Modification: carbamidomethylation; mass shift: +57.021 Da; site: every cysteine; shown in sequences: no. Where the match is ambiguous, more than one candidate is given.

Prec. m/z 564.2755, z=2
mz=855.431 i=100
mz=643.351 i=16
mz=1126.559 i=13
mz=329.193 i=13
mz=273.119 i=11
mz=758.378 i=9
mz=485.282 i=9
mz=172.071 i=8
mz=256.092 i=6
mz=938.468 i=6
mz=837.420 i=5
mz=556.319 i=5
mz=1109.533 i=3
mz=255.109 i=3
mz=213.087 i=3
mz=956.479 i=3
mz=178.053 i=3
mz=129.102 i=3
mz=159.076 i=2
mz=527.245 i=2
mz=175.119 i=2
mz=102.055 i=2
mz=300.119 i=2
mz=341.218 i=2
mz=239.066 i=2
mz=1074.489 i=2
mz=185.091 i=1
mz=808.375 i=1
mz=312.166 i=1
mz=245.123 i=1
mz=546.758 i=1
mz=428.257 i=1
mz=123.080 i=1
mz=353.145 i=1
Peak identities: 159.076 is internal GT; 172.071 is b2; 175.119 is y1; 185.091 is internal PD-CO; 213.087 is internal PD; 245.123 is a3; 255.109 is b3-H2O; 256.092 is b3-NH3; 273.119 is b3; 300.119 is internal PDS; 312.166 is y3-NH3; 329.193 is y3; 353.145 is b4-NH3; 428.257 is y4; 485.282 is y5; 527.245 is internal PDSAGV; 556.319 is y6; 643.351 is y7; 758.378 is y8; 837.420 is y9-H2O; 855.431 is y9; 938.468 is y10-H2O; 956.479 is y10
Top candidate: NGTPDSAGVPGR 99%
Formula: C45H74N16O18
Calculated monoisotopic mass: 1126.5367 Da
Error: -0.2 ppm
Bonds covered: 9 of 11
Neutral mass: 1126.536 Da

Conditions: In terms of species, the sample is from Nicotiana benthamiana. Experimental condition: material: leaf nuclear fractions and isolated Cajal bodies; extract: fluorescence-activated sorted nuclei and particles, crosslink reversed; method: label-free, Orbitrap Exploris 480, top20 HCD; pooled peak list. Proteolysis was carried out with trypsin. The peak lists were processed by MaxQuant, which moves fragments of known charge to their 1+ m/z.